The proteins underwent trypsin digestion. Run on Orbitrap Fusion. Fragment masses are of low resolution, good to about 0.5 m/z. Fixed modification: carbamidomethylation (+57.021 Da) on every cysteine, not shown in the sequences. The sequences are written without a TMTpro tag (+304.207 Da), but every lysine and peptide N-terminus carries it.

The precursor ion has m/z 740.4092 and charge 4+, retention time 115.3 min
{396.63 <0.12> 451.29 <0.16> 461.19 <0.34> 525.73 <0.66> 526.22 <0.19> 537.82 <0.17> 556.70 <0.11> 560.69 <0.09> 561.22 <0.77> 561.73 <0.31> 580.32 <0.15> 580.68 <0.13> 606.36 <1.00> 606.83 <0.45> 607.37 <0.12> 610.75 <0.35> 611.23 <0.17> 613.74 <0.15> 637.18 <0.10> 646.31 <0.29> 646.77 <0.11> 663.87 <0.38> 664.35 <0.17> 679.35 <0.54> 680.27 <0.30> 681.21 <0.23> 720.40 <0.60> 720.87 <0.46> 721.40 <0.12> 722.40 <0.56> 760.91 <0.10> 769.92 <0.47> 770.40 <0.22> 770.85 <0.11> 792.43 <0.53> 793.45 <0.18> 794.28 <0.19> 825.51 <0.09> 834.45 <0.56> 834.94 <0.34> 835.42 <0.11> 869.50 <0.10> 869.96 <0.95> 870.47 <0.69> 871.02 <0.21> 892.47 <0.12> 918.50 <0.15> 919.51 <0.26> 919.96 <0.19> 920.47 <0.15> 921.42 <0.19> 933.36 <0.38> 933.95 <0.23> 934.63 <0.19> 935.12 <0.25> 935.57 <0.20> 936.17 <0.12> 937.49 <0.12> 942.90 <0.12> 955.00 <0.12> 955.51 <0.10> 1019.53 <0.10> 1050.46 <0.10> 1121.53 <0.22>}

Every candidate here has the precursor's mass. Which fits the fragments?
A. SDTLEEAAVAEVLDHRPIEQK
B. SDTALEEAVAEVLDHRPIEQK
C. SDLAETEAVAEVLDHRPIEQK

B fits best.

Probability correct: 0.99
What each peak is:
451.29,y1
606.36,y7++
646.31,b10++
663.87,y8++
679.35,b4
680.27,b4 iso1
720.40,y9++
769.92,y10++
792.43,b5
793.45,b5 iso1
834.45,y11++
869.96,y12++
918.50,y5
919.51,y13++
921.42,b6
942.90,b15++
955.00,y14++
1019.53,y15++
1050.46,b7
1121.53,b8